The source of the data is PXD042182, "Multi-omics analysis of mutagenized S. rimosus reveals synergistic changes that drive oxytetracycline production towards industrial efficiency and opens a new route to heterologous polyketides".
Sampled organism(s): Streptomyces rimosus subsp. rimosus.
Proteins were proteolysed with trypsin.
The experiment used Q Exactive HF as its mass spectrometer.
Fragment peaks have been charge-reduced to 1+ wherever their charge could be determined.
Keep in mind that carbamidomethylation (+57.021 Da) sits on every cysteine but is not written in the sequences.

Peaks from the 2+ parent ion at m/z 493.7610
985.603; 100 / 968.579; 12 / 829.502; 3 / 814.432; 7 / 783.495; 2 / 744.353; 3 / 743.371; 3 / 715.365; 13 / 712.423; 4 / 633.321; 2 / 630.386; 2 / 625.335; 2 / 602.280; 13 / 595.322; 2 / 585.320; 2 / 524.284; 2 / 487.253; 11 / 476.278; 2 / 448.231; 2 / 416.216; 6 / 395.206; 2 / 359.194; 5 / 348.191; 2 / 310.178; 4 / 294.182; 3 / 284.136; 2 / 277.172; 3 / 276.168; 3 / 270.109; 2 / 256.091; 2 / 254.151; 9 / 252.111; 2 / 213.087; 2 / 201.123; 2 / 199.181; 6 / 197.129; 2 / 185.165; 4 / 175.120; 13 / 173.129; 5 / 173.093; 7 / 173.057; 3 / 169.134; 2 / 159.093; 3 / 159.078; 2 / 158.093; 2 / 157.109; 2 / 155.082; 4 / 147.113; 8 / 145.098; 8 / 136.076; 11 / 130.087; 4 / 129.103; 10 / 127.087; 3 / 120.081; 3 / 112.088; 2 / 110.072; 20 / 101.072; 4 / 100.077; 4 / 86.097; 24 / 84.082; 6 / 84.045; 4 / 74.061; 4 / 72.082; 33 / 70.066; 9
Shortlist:
* ATVIDAGPDK: firm, 99%
Formula: C42H71N11O16; Monoisotopic mass: 985.5080 Da; Precursor mass error: -0.6 ppm; Share of listed intensity explained: 41%; Backbone bonds with an ion: 7 of 9; Protein: Linear gramicidin synthase subunit B (lgrB1, A0ABY3YSQ8); Location: 1340-1349; Taxon: Streptomyces rimosus
Peak identities: 147.113 (y1 +K), 359.194 (y3 +PD), 416.216 (y4 +G), 487.253 (y5 +A), 602.280 (y6 +D), 715.365 (y7 +I), 814.432 (y8 +V), 173.093 (b2 +AT), 129.103 (y1-H2O), 130.087 (y1-NH3), 155.082 (b2-H2O), 254.151 (b3-H2O), 145.098 (a2), 270.109 (GPD internal), 70.066 (immonium P), 72.082 (immonium V), 74.061 (immonium T), 84.082 (immonium K-NH3), 86.097 (immonium L/I)